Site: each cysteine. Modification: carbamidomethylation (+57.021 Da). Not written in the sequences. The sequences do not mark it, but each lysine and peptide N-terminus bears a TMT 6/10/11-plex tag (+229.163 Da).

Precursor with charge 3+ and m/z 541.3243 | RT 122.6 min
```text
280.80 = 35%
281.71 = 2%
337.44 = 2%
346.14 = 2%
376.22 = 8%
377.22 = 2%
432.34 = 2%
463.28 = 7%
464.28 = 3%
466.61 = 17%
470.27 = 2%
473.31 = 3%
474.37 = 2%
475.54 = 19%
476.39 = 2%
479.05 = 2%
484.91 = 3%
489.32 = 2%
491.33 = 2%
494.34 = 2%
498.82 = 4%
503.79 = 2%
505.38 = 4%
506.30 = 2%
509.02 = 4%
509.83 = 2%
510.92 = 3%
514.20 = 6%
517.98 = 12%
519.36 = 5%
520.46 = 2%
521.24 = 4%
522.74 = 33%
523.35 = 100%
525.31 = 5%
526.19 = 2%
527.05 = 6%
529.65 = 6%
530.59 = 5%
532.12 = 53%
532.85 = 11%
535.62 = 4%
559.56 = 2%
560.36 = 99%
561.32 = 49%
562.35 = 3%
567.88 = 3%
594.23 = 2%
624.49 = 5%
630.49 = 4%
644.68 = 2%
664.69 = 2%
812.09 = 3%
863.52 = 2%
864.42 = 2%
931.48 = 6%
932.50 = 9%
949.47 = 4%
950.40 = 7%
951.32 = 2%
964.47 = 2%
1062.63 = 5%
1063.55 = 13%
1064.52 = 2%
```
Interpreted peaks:
280.80 y3 2+
376.22 y1
377.22 y1 isotope
463.28 y2
464.28 y2 isotope
466.61 b6-H2O 2+ or b6-NH3 2+
475.54 b6 2+
494.34 y7 2+
522.74 b7-H2O 2+
532.12 b7 2+
560.36 y3
561.32 y3 isotope
931.48 b6-H2O
932.50 b6-NH3
949.47 b6
1062.63 b7
Ranked matches:
- YLELNSLPSK 99%
Modified residues: only the fixed ones
Theoretical neutral mass: 1620.9493 Da
Share of listed intensity explained: 57%
Bonds covered: 5 of 9
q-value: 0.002
Neutral mass: 1620.951 Da
Residues whose order the peaks leave open: Y1-E3, L4-S6

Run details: The specimen is from Homo sapiens. Experimental condition: run type: fraction series; strain: Jurkat; material: cells; health: T-cell acute lymphoblastic leukemia cell line; time: 4 hours; tmt channels: vehicle (DMSO) x3, ALV1 1 µM, ALV2 1 µM; fraction: 4. Digestion enzyme: trypsin. Fragment spectra were generated by CID and measured on Orbitrap Fusion Lumos. Fragment masses are of low resolution, good to about 0.5 m/z.